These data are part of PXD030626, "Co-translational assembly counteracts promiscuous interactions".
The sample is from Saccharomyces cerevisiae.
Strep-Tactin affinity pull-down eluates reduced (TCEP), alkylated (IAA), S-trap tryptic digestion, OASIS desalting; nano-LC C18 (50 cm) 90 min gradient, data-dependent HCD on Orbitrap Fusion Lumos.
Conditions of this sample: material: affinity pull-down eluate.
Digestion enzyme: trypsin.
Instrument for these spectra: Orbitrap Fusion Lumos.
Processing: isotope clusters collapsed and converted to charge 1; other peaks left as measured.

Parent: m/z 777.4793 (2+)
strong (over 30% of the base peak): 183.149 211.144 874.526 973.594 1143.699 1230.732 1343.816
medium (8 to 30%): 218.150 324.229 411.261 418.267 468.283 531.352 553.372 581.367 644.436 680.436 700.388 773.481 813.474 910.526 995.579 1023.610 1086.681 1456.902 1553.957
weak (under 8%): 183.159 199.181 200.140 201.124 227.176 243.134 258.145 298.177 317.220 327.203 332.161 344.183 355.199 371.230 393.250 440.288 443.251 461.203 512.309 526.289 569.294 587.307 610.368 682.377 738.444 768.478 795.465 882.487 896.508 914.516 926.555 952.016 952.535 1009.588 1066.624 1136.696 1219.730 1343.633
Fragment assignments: y12 (1230.732); b2 (211.144); a2 (183.149); y13 (1343.816); y9 (973.594); y8 (874.526); y11 (1143.699); b3 (324.229); precursor (1553.957); b5 (468.283); y10 (1086.681); y4 (418.267); b4 (411.261); b6 (581.367); y5 (531.352); a6 (553.372); y2 (218.150); b7 (680.436); y7 (773.481); y6 (644.436); b10 (1023.610); y14 (1456.902); b9 (910.526); y2-17 (201.124); y3 (317.220); b12-18 (1219.730); int. ISG (258.145); int. LI-28 (199.181); b11 (1136.696); int. LISG (371.230); b4-18 (393.250); a5 (440.288); int. TEI (344.183); precursor-18^2 (768.478); int. LVTE (443.251); y2-18 (200.140); int. LI (227.176); int. EI (243.134)
Call: PLISGLVTEIITVAK
Conf.: very strong
Formula: C72H128N16O21
Cleavages seen: 13 of 14
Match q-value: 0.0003
Protein match: Styryl dye vacuolar localization protein 3 (SVL3, Q03088)
Residues: 247-261
Observed mass: 1552.944 Da
Order not shown by the fragments: A14-K15